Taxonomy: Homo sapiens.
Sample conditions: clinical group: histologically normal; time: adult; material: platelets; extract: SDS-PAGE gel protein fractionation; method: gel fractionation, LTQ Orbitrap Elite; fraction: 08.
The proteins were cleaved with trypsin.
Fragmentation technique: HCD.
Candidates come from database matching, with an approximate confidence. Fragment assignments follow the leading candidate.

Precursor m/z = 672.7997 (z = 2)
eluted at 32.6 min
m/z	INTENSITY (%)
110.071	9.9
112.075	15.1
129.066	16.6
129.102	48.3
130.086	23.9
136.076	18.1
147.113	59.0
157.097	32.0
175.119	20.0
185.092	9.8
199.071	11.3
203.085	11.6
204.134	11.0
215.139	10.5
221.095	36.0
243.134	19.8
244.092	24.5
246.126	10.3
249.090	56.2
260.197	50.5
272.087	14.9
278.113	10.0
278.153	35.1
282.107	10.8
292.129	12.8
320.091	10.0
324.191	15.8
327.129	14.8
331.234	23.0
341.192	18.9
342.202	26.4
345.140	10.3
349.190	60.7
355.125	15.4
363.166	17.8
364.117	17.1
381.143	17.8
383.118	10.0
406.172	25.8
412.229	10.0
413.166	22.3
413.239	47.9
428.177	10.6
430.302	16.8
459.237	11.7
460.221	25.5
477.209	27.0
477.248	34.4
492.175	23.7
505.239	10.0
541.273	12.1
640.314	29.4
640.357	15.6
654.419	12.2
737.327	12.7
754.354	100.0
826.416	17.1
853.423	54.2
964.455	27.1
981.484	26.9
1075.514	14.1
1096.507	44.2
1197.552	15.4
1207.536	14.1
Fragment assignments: y6 = 754.35, y3 = 349.19, y1 = 147.11, b2 = 249.09, y7 = 853.42, y1-H2O = 129.10, y9 = 1096.51, a2 = 221.10, y2 = 278.15, y4 = 477.25, y5 = 640.31, y8-NH3 = 964.46, internal-NYQA = 477.21, y8 = 981.48, internal-NYQ = 406.17, y4-NH3 = 460.22, internal-DQ = 244.09, y1-NH3 = 130.09, b4 = 492.18, immonium Y = 136.08, internal-YQA = 363.17, b3 = 364.12, y10 = 1197.55, internal-TDQ-H2O = 327.13, internal-YQ = 292.13, y6-NH3 = 737.33, y4-H2O = 459.24, internal-AM = 203.09, b4-CH4SO = 428.18, internal-TDQ = 345.14, internal-NY = 278.11, internal-QVNY = 505.24, b2-CH4SO = 185.09
Ranked matches:
#1 M[Oxidation]TDQVNYQAMK	confident, 99%
Modified residues: oxidation on M1
Formula: C55H89N15O20S2
Precursor mass error: -0.1 ppm
Explained intensity: 63%
Protein: Multimerin-1 (MMRN1, Q13201)
Position in protein: 324-334
Order not fixed by the main ion series: none